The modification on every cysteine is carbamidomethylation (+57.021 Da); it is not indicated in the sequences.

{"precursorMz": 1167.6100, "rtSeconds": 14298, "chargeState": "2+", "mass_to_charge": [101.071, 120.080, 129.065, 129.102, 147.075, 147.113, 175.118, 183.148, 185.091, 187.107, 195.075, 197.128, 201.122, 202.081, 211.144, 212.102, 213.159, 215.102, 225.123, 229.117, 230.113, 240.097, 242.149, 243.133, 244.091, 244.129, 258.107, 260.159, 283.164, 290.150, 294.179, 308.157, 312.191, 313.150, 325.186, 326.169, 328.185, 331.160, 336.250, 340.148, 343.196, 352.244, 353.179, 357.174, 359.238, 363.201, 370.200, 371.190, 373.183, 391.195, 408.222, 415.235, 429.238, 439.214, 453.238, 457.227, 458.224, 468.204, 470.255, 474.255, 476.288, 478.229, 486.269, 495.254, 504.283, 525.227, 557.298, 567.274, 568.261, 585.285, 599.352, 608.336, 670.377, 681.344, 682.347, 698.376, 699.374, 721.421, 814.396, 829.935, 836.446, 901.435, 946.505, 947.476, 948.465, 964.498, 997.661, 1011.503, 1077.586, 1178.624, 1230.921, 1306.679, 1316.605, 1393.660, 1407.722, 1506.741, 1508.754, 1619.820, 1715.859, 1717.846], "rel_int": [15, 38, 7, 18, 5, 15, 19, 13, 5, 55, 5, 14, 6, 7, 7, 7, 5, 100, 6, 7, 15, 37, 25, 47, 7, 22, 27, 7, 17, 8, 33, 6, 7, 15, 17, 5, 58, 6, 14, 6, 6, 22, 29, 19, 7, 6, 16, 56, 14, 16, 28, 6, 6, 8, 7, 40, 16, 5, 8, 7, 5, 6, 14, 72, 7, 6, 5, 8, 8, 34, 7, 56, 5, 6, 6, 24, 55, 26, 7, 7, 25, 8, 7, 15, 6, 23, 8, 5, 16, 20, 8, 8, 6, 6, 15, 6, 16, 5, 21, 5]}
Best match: DVIEQLQTTQTIQDILSNFK
Match confidence: 0.99
Modifications: none
Elemental formula: C102H168N26O36
Calculated mass: 2333.2115 Da
Precursor error: -2.6 ppm
Cleavages seen: 13 of 19
Source protein: TAF5-like RNA polymerase II p300/CBP-associated factor-associated factor 65 kDa subunit 5L (TAF5L, O75529)
Order taken from the database: D1-V2, L6-T11
Peak identities: 101.07: imm. Q, 120.08: imm. F, 129.10: y(1)-H2O, 147.11: y(1), 187.11: a(2), 201.12: int LS, 202.08: int SN, 212.10: int QT-H2O, 213.16: int VI, 215.10: b(2), 225.12: int IE-H2O, 229.12: int DI, 230.11: int QT, 240.10: int EQ-H2O, 242.15: int QL, 243.13: int IE, 244.09: int QD, 258.11: int EQ, 294.18: y(2), 313.15: int QTT-H2O, 325.19: int LQT-H2O, 328.19: b(3), 331.16: int QTT, 343.20: int LQT, 353.18: int IEQ-H2O, 357.17: int IQD, 371.19: int IEQ, 391.20: y(3)-NH3, 408.22: y(3), 439.21: b(4)-H2O, 457.23: b(4), 458.22: int TIQD, 470.26: int VIEQ, 478.23: y(4)-NH3, 495.25: y(4), 567.27: b(5)-H2O, 568.26: b(5)-NH3, 585.29: b(5), 608.34: y(5), 681.34: b(6)-NH3, 721.42: y(6), 836.45: y(7), 947.48: y(8)-NH3, 964.50: y(8), 1011.50: b(9)-NH3, 1077.59: y(9), 1619.82: y(14)-NH3

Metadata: The origin of the sample is Homo sapiens. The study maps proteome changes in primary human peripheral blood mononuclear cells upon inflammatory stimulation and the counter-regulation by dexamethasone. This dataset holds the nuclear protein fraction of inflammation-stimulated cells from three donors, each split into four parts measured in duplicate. Experimental condition: material: peripheral blood mononuclear cells; treatment: inflammatory stimulation; extract: nuclear proteins; method: Q Exactive LC-MS/MS. Protease: trypsin. Fragmentation: HCD.